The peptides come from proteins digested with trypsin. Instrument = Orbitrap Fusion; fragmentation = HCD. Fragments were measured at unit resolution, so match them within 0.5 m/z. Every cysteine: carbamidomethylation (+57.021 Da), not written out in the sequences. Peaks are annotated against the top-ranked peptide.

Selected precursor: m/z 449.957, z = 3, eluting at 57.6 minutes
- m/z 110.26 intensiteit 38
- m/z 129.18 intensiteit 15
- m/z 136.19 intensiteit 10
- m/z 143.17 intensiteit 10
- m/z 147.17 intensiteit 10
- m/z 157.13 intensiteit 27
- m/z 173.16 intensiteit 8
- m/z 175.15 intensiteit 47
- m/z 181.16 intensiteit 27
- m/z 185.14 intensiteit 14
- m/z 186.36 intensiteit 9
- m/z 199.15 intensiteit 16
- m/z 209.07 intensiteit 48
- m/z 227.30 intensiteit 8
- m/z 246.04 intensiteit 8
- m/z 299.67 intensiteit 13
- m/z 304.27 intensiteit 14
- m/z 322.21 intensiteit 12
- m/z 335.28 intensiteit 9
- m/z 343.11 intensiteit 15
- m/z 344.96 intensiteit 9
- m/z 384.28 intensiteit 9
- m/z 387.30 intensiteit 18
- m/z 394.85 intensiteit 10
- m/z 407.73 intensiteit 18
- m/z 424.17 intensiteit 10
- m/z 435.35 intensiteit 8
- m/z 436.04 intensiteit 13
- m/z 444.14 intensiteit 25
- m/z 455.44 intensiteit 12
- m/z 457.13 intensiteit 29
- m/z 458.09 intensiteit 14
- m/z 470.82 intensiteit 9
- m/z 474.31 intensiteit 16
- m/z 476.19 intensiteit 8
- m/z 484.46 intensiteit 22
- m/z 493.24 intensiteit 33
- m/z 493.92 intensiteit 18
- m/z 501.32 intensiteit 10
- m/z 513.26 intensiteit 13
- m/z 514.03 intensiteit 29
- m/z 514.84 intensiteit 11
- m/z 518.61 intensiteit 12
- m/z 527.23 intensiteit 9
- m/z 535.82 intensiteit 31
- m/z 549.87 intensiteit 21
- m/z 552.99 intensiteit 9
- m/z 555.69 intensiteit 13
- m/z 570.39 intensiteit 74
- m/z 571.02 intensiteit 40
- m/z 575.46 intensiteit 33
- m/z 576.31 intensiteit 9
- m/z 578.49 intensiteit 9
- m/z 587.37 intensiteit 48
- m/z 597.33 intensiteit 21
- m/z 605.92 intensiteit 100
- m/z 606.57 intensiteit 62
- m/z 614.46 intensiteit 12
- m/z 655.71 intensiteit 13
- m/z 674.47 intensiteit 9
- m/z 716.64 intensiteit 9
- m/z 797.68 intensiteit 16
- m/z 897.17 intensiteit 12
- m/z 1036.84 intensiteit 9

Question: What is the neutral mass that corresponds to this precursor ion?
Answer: Computed: 1346.849 Da. Method: (m/z − 1.00728) × 3.

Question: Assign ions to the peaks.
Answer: 605.92 -> y11²⁺, 570.39 -> y10²⁺, 209.07 -> b2, 587.37 -> b11²⁺, 175.15 -> y1, 110.26 -> H immonium, 514.03 -> y9²⁺, 457.13 -> y8²⁺, 181.16 -> a2, 157.13 -> y1-H2O, 407.73 -> y7²⁺, 343.11 -> y9³⁺, 322.21 -> b3, 614.46 -> y5, 424.17 -> b8²⁺, 501.32 -> y4, 578.49 -> b11-H2O²⁺, 435.35 -> b4

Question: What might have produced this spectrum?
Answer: HALLVSLLGIRR
Confidence: 99%

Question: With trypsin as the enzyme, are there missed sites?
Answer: Yes, 1; the enzyme did not cut after R11.

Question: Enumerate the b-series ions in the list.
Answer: b2, b3, b4, b8 and b11.

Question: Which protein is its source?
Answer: Sulfate adenylyltransferase subunit 1 (cysN, A9W4X1), residues 148 to 159.

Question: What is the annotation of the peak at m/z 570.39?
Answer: The ion at m/z 570.39 is y10²⁺, corresponding to the last 10 residues (LLVSLLGIRR), charge 2+.